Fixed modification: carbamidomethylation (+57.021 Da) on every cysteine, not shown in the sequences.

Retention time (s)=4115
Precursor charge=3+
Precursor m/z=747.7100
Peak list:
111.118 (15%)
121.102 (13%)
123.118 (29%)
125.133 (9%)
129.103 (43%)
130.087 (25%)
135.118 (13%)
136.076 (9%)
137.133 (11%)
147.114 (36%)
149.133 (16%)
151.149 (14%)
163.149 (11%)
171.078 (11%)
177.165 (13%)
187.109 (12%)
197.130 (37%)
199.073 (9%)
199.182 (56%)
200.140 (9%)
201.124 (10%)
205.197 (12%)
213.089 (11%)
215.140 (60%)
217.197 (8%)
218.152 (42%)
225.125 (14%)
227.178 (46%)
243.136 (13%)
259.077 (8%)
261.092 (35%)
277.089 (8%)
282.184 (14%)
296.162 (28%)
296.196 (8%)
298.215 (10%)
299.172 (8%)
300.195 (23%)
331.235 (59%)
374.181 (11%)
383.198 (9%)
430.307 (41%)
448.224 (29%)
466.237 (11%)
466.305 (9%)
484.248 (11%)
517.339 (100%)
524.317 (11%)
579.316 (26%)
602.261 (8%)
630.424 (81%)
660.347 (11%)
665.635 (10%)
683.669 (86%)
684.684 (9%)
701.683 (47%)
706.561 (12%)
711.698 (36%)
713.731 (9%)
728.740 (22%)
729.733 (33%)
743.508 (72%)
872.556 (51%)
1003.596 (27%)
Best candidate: EIASTLMESEM(ox)MEILSVLAK, tentative; else EIASTLM(ox)ESEMMEILSVLAK, tentative
Source protein: Protein unc-45 homolog A (UNC45A, Q9H3U1) | Protein positions: 895-914 | Observed mass: 2240.108 Da
Marked peaks for the leading candidate: y1 at 147.114 | y2 at 218.152 | y3 at 331.235 | y4 at 430.307 | y5 at 517.339 | y6 at 630.424 | y7 at 743.508 | y8 at 872.556 | y9 at 1003.596 | b2 at 243.136 | y1-H2O at 129.103 | y1-NH3 at 130.087 | y2-H2O at 200.140 | y2-NH3 at 201.124 | b2-H2O at 225.125 | b3-H2O at 296.162 | b4-H2O at 383.198 | b5-H2O at 484.248 | a2 at 215.140 | int SV at 187.109 | int IL-CO at 199.182 | int IL at 227.178 | int EM(ox)-H2O at 259.077 | int ME at 261.092 | int EM(ox) at 277.089 | int LSV-H2O at 282.184 | int LSV at 300.195 | int LME at 374.181

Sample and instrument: Species sampled: Homo sapiens. Proteolytic enzyme: trypsin. The peptide ions were fragmented by HCD.